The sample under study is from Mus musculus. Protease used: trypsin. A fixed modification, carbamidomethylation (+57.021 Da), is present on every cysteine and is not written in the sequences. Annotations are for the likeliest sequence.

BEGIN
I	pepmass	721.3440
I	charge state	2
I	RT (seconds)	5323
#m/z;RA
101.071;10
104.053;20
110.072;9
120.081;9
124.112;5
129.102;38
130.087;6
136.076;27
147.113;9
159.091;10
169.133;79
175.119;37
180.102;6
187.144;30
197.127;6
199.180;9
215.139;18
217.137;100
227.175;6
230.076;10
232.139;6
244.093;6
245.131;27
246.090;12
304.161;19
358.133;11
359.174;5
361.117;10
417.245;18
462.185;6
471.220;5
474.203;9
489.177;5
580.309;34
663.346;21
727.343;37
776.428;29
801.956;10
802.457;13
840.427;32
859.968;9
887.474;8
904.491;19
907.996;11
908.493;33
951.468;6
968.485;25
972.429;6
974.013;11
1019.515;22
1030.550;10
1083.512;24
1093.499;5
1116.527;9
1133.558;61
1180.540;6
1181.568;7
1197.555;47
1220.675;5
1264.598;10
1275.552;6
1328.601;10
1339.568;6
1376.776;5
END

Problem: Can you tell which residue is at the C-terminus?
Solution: The residue is arginine (R).

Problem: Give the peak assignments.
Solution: 101.071 -> immonium Q | 104.053 -> immonium M | 136.076 -> immonium Y | 175.119 -> y1 | 217.137 -> a2 | 230.076 -> int ND | 244.093 -> int DQ | 245.131 -> b2 | 246.090 -> int MN | 304.161 -> y2 | 358.133 -> int NDQ | 359.174 -> b3 | 361.117 -> int MND | 417.245 -> y3 | 471.220 -> int NDQL | 474.203 -> b4 | 489.177 -> int MNDQ | 580.309 -> y4 | 663.346 -> y5-CH4SO | 727.343 -> y5 | 776.428 -> y6-CH4SO | 840.427 -> y6 | 904.491 -> y7-CH4SO | 951.468 -> y7-NH3 | 968.485 -> y7 | 1019.515 -> y8-CH4SO | 1083.512 -> y8 | 1133.558 -> y9-CH4SO | 1197.555 -> y9 | 1264.598 -> y10-CH4SO | 1328.601 -> y10

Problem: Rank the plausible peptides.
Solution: IMNDQLM(ox)YLER
Estimated confidence: confident, 99%

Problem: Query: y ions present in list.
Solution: y1, y2, y3, y4, y5, y6, y7, y8, y9 and y10.

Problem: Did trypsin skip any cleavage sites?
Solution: None were missed.

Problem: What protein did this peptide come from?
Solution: Glutamate carboxypeptidase 2 (Folh1, O35409), residues 665 to 675.